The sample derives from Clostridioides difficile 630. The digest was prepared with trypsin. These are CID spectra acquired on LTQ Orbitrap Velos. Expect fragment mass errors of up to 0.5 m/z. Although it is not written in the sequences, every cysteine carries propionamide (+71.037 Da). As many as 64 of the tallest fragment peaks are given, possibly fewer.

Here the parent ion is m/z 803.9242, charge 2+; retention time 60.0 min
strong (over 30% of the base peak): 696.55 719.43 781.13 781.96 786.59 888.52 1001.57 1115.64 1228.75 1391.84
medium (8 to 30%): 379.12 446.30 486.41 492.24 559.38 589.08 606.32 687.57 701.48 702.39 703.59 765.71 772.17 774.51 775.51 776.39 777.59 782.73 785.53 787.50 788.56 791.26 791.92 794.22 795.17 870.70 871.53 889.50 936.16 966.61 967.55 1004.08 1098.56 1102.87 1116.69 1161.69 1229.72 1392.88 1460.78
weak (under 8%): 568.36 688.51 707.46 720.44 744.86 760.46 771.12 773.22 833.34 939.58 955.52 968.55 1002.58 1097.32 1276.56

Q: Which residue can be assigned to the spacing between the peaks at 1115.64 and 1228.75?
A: For a gap of 113.11, the match is leucine or isoleucine (L/I), with residue mass 113.08.

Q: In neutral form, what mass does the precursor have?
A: 1605.834 Da, the result of (m/z minus 1.00728) times 2.

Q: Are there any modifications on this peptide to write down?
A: The answer is no.

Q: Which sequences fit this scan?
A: SQYININSQLDALK
Certainty: 0.99

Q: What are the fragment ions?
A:
m/z 379.12: b3
m/z 446.30: y4
m/z 492.24: b4
m/z 559.38: y5
m/z 606.32: b5
m/z 687.57: y6 or y12-H2O^2
m/z 696.55: y12^2
m/z 701.48: b6-H2O
m/z 702.39: b6-NH3
m/z 719.43: b6
m/z 720.44: b6+i
m/z 760.46: y13^2
m/z 774.51: y7
m/z 775.51: y7+i
m/z 833.34: b7
m/z 871.53: y8-NH3
m/z 888.52: y8
m/z 889.50: y8+i
m/z 1001.57: y9
m/z 1002.58: y9+i
m/z 1115.64: y10
m/z 1116.69: y10+i
m/z 1161.69: b10
m/z 1228.75: y11
m/z 1229.72: y11+i
m/z 1276.56: b11
m/z 1391.84: y12
m/z 1392.88: y12+i
m/z 1460.78: b13

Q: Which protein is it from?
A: DNA helicase, UvrD/REP type (CD630_13300, Q18BJ7), residues 2 to 15.